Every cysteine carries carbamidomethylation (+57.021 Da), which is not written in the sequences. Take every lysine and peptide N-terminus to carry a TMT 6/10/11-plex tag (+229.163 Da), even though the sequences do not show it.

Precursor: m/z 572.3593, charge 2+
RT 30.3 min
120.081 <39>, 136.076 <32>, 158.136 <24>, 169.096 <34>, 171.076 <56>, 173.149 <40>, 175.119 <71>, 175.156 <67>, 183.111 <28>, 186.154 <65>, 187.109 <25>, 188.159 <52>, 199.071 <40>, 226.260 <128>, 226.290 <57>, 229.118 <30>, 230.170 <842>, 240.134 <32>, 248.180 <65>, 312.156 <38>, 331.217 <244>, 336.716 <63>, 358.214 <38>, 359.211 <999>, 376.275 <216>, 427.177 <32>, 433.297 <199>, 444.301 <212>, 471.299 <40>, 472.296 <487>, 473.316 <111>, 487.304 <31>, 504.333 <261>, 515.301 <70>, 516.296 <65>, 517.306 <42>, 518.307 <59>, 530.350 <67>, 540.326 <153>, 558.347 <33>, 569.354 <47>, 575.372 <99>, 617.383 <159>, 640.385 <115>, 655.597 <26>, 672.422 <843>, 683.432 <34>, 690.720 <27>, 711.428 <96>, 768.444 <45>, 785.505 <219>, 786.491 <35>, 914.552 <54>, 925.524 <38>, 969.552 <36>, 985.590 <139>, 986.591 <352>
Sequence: ELPAAGK
Confidence: very high, 99%
Theoretical neutral mass: 1142.7065 Da | Error: -2.1 ppm | Backbone bonds with an ion: 6 of 6 | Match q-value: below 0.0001 | Taxon: Homo sapiens | Precursor neutral mass: 1142.704 Da
Peaks accounted for: 169.096 is int. PA; 230.170 is cleaved tag; 240.134 is int. PAA; 331.217 is a1; 336.716 is y5++; 359.211 is b1; 376.275 is y1; 433.297 is y2; 444.301 is a2; 472.296 is b2; 487.304 is y3-NH3; 504.333 is y3; 558.347 is y4-NH3; 575.372 is y4; 640.385 is b4; 672.422 is y5; 711.428 is b5; 768.444 is b6; 785.505 is y6

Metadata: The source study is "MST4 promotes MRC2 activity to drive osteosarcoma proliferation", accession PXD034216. Species of origin: Homo sapiens. enzyme=trypsin. The peptide ions were fragmented by HCD; the mass spectrometer was Orbitrap Fusion.